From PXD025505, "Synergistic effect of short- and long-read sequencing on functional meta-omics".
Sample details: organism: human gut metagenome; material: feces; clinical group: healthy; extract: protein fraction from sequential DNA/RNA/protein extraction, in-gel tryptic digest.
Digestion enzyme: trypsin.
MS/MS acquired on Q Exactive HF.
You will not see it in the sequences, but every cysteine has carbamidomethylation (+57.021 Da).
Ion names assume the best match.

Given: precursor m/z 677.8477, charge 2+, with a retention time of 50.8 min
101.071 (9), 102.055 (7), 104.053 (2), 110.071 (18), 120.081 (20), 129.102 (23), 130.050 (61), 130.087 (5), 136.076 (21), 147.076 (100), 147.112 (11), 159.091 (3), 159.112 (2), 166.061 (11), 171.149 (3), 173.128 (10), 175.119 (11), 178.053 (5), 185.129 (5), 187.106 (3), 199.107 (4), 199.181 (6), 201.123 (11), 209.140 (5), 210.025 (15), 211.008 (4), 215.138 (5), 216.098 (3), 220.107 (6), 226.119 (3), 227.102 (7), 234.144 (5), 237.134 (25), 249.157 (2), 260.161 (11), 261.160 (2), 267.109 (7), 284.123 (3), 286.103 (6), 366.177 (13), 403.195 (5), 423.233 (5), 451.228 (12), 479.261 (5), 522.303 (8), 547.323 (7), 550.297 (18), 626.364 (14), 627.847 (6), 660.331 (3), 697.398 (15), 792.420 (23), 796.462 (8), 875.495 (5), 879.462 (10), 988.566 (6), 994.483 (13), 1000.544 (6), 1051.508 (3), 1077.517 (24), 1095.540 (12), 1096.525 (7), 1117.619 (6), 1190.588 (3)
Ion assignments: 147.076: y1, 260.161: y2, 185.129: b2, 451.228: b4, 550.297: b5, 792.420: b7, 879.462: b8, 994.483: b9, 1095.540: b10, 130.050: y1-NH3, 1077.517: b10-H2O, 1190.588: b11-H2O, 423.233: a4, 522.303: a5, 173.128: int. LS-CO, 201.123: int. LS, 209.140: int. HV-CO, 215.138: int. TI, 237.134: int. HV, 267.109: int. EH, 366.177: int. EHV, 479.261: int. HVEL, 101.071: imm Q, 102.055: imm E, 110.071: imm H
Top candidate: LAEHVELSDTIQ [almost certain, 99%]
Modifications: none; Formula: C58H95N15O22; Error: +2.4 ppm; Bond coverage: 8 of 11; Observed mass: 1353.681 Da; Specificity: one end was not made by the enzyme; Residues the ladder does not order: L1-A2, E3-H4, E6-L7